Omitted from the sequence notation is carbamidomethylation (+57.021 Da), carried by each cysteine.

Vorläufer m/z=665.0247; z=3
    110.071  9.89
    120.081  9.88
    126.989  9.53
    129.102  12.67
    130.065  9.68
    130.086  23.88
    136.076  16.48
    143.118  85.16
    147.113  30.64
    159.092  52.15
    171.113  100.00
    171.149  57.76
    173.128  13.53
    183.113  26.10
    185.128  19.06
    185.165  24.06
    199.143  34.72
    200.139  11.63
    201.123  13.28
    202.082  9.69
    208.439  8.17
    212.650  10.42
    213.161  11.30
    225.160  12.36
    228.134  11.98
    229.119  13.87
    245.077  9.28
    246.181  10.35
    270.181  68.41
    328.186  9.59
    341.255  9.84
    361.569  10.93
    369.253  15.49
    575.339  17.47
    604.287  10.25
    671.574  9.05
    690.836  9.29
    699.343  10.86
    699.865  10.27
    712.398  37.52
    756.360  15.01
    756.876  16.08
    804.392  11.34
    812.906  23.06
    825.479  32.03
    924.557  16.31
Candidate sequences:
1. AVVVLDENDNVLHSELVK - almost certain, 99%
Theoretical neutral mass: 1992.0528 Da; Mass error: -0.3 ppm; Matched intensity: 70%; Precursor neutral mass: 1992.052 Da; Residues the ladder does not order: A1-V2, D6-N10, S14-L16
Fragment matches: b2 at 171.113, a2 at 143.118, b3 at 270.181, int. VV-CO at 171.149, y6 at 712.398, int. VV at 199.143, y7 at 825.479, y1 at 147.113, int. VL-CO at 185.165, y1-NH3 at 130.086, y14 2+ at 812.906, y5 at 575.339, y8 at 924.557, b4 at 369.253, y13 2+ at 756.360, int. LD at 229.119, int. LD-CO at 201.123, y1-H2O at 129.102, y14-NH3 2+ at 804.392, int. VL at 213.161, y2 at 246.181, imm H at 110.071, y3-H2O at 341.255, int. VLD at 328.186, int. DE at 245.077

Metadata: Protease for the digest: trypsin.